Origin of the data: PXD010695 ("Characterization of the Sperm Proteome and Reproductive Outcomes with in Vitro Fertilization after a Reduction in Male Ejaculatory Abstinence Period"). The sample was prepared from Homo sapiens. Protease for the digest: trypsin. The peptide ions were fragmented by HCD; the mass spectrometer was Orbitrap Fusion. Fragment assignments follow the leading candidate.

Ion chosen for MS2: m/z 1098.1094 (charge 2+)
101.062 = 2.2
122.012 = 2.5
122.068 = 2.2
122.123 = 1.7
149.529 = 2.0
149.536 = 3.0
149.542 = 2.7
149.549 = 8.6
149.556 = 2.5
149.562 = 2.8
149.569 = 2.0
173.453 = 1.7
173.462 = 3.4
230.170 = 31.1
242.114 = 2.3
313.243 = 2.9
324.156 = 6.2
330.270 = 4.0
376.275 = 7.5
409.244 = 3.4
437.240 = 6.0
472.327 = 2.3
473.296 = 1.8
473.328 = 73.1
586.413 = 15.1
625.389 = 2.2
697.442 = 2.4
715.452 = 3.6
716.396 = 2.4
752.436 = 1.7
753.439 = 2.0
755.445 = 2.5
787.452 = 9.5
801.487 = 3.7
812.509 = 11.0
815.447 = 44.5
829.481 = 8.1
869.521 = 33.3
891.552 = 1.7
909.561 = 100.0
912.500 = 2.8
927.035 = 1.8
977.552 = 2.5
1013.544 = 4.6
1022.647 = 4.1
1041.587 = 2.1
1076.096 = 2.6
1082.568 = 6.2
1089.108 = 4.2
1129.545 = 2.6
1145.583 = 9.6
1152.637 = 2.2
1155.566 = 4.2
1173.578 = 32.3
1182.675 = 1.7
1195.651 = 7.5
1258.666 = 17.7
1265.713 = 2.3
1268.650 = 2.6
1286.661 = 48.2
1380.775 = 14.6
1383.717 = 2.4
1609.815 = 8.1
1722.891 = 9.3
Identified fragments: 376.275 = y_1 +K[TMT6plex] | 473.328 = y_2 +P | 586.413 = y_3 +L | 715.452 = y_4 +E | 812.509 = y_5 +P | 909.561 = y_6 +P | 1022.647 = y_7 +I | 1182.675 = y_8 +C[Carbamidomethyl] | 1380.775 = y_10 +PT | 869.521 = y_11^2 +K[TMT6plex] | 927.035 = y_12^2 +D | 977.552 = y_13^2 +T | 1041.587 = y_14^2 +Q | 242.114 = b_2 +[Acetyl]-AQ | 815.447 = b_5 +TDK[TMT6plex] | 912.500 = b_6 +P | 1013.544 = b_7 +T | 1173.578 = b_8 +C[Carbamidomethyl] | 1286.661 = b_9 +I | 1383.717 = b_10 +P | 1609.815 = b_12 +PE | 1722.891 = b_13 +L | 697.442 = y_4-H2O | 891.552 = y_6-H2O | 1265.713 = y_9-H2O | 1155.566 = b_8-H2O | 1268.650 = b_9-H2O | 787.452 = a_5 | 1145.583 = a_8 | 1258.666 = a_9 | 1089.108 = precursor-H2O^2 | 324.156 = int PPE | 437.240 = int IPPE | 473.296 = int DK[TMT6plex] | 716.396 = int K[TMT6plex]PTC[Carbamidomethyl] | 230.170 = tag ion
Peptide candidates: {"[Acetyl]-AQTDK[TMT6plex]PTC[Carbamidomethyl]IPPELPK[TMT6plex]": "firm"}
Modifications: acetylation on the N-terminus, a TMT 6/10/11-plex tag on K5, carbamidomethylation on C8 and a TMT 6/10/11-plex tag on K15
Formula: C92[13C]8H165N21[15N]2O29S
Mass error: -1.4 ppm
Backbone bonds with an ion: 14 of 14
Precursor neutral mass: 2194.204 Da